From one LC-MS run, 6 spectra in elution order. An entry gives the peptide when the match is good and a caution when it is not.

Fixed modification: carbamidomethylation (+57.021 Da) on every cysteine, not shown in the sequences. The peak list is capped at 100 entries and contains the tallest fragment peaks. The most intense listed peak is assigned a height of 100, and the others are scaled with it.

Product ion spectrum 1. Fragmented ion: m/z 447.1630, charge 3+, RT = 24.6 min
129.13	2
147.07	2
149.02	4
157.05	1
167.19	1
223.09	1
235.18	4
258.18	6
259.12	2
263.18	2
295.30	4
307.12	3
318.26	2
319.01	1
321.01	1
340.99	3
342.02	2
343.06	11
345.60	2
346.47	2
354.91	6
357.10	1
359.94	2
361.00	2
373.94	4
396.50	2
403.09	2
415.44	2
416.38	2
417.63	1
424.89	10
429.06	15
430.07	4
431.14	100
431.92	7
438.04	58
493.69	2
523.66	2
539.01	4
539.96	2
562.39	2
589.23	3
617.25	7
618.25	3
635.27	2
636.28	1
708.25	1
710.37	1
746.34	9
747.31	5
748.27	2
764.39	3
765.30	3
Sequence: no peptide assigned

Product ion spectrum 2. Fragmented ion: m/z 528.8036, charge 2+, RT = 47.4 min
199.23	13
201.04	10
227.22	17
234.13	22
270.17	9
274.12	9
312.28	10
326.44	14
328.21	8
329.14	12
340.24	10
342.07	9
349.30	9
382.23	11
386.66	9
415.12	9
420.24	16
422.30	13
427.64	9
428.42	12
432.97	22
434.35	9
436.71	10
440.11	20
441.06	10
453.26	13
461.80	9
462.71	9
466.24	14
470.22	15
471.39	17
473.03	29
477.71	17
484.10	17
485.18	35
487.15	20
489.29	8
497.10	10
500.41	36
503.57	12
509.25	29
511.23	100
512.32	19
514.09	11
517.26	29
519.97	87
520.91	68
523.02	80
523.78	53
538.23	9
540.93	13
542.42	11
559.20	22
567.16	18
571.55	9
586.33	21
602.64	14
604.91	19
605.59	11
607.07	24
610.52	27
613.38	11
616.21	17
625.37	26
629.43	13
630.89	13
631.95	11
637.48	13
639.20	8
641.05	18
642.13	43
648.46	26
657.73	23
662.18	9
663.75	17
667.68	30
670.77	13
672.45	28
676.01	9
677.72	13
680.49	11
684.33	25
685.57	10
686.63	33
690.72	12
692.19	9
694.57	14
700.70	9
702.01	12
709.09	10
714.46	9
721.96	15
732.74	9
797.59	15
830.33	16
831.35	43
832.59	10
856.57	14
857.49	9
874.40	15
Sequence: no peptide assigned

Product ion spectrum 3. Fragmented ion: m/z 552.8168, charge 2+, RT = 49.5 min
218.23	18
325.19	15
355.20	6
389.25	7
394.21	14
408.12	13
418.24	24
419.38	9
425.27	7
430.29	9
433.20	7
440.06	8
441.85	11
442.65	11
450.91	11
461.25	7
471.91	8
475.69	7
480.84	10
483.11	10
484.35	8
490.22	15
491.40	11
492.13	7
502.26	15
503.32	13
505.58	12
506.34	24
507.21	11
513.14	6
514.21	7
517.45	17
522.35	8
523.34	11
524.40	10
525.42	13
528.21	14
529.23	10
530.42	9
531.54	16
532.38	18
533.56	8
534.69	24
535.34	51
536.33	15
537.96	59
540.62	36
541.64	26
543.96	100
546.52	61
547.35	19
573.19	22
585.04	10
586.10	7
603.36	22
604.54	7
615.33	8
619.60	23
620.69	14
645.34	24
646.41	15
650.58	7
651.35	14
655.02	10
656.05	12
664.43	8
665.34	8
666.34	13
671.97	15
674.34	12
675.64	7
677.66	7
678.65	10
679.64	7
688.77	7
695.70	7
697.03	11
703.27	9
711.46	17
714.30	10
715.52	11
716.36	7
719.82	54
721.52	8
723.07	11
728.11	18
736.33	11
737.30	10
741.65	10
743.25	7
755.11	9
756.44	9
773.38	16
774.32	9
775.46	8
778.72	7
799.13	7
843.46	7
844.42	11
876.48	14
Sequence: unassigned

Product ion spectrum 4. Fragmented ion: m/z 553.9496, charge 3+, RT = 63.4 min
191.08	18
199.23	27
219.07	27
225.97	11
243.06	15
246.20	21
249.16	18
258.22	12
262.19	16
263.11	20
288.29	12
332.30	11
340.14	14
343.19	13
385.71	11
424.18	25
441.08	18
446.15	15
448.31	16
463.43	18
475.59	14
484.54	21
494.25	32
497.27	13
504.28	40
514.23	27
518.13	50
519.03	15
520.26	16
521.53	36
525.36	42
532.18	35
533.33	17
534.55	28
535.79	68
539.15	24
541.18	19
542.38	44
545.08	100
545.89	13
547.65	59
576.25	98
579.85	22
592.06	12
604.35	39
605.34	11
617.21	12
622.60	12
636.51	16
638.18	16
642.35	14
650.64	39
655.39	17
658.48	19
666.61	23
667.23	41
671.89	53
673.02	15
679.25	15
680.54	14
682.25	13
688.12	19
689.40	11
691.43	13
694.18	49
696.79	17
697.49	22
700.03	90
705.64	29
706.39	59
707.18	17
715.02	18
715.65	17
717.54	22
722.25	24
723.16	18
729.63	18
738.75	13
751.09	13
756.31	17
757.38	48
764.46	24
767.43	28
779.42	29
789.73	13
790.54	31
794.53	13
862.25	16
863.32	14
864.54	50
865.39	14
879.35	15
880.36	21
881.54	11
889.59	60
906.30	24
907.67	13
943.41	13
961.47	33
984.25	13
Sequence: unassigned

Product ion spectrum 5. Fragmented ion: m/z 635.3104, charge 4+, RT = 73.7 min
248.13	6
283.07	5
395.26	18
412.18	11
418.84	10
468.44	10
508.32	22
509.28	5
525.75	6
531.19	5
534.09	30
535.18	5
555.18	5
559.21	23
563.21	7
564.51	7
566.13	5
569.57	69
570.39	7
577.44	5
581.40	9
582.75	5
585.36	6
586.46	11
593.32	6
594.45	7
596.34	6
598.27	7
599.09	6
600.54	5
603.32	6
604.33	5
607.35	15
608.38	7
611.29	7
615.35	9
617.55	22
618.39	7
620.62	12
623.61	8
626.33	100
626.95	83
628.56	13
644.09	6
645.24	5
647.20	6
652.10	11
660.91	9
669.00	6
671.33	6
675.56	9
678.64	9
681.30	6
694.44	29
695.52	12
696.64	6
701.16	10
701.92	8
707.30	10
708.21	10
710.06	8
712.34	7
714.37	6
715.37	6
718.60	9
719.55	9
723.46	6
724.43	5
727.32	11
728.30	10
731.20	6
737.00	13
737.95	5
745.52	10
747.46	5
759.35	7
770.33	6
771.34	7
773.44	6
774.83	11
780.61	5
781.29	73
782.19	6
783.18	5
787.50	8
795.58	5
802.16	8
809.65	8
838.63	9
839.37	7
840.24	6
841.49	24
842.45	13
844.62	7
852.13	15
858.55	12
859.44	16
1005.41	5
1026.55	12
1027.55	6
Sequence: KSVDDYQECYLAMVPSHAVVAR - tentative
Annotated peaks:
mz,ion
626.33,y12++
569.57,y11++
534.09,y10++
852.13,y15++ or b14++
737.00,b12++
707.30,y13++
468.44,y9++
701.16,b11++
418.84,b7++ or y8++
675.56,b17+++

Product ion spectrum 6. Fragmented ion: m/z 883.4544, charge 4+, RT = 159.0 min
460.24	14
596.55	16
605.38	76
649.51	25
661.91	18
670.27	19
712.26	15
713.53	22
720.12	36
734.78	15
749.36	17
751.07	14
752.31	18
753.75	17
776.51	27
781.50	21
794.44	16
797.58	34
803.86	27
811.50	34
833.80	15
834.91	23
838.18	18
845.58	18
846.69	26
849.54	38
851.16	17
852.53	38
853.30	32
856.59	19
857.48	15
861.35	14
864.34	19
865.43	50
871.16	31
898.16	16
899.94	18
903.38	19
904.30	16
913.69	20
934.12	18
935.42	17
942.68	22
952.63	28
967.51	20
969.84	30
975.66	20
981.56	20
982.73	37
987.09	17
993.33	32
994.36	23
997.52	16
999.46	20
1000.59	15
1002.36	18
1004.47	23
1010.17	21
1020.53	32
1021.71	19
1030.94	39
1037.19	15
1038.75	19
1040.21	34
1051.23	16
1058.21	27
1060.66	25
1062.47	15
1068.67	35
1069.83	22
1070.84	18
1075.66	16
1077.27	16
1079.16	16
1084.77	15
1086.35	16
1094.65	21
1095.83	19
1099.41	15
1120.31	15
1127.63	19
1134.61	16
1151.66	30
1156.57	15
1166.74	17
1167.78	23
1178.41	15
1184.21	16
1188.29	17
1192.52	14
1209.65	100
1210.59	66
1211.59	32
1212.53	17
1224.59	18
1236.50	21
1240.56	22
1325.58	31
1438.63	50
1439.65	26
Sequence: TQETM(ox)LQQRPSVFQGTNGTSVITPLDPTAQLR - doubtful
Annotated peaks:
mz,ion
852.53,y24+++
720.12,b6
1151.66,y22++
913.69,y8
1224.59,y11
460.24,b4

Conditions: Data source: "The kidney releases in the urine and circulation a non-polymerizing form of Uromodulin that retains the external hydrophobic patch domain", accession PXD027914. Biological source: Homo sapiens. Experimental condition: method: Orbitrap Fusion Lumos, trypsin digest, CID. Digestion was done with trypsin. Which fragmentation method? CID. Low-resolution MS/MS; allow 0.5 m/z on fragment masses.